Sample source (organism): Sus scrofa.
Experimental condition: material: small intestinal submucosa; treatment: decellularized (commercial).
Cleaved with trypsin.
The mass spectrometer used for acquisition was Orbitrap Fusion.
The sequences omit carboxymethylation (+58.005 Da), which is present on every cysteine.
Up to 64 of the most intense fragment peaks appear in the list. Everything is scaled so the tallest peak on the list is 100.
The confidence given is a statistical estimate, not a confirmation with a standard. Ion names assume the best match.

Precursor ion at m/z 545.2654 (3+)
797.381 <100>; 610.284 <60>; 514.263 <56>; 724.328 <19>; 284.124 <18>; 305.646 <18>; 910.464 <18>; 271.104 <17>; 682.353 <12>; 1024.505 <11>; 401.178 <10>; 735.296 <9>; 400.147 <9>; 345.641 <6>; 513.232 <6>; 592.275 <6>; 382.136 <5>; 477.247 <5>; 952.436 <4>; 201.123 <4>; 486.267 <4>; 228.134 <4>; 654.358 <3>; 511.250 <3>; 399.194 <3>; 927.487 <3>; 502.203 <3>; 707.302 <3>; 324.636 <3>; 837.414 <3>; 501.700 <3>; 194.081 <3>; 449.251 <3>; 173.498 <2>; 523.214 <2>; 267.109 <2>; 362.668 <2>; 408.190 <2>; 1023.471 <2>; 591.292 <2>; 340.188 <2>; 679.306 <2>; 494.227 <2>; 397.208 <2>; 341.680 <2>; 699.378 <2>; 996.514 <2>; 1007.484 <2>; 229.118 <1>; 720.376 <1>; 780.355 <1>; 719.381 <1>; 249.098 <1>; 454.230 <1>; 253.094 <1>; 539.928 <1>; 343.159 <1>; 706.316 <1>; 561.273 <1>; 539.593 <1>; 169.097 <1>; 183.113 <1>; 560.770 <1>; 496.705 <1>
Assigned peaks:
271.104	y2
400.147	y3
513.232	y4
610.284	y5
305.646	y5²⁺
724.328	y6
362.668	y6²⁺
837.414	y7
952.436	y8
1023.471	y9
560.770	y10²⁺
401.178	b3
514.263	b4
682.353	b6
341.680	b6²⁺
797.381	b7
399.194	b7²⁺
910.464	b8
1024.505	b9
253.094	y2-H2O
382.136	y3-H2O
592.275	y5-H2O
706.316	y6-H2O
707.302	y6-NH3
780.355	b7-NH3
1007.484	b9-NH3
486.267	a4
654.358	a6
996.514	a9
539.593	prec-NH3³⁺
169.097	PA internal
201.123	DL-CO internal
228.134	LN internal
229.118	DL internal
249.098	EH-H2O internal
267.109	EH internal
284.124	PAD internal
340.188	ELP internal
343.159	DLN internal
397.208	LPAD internal
454.230	NPLE internal
477.247	PLEH internal
511.250	PADLN internal
539.928	prec-NH3³⁺ isotope
561.273	y10²⁺ isotope
Assignment: RDELPADLNPLEHD
P(correct): 99%
Could also be: none
Modifications: none | Chemical formula: C69H108N20O26 | Monoisotopic mass: 1632.7744 Da | Precursor mass error: +0.0 ppm | Share of listed intensity explained: 89% | Bond coverage: 10 of 13 | Measured neutral mass: 1632.774 Da | Termini: one end was not made by the enzyme | Residues whose order the peaks leave open: R1-E3, H13-D14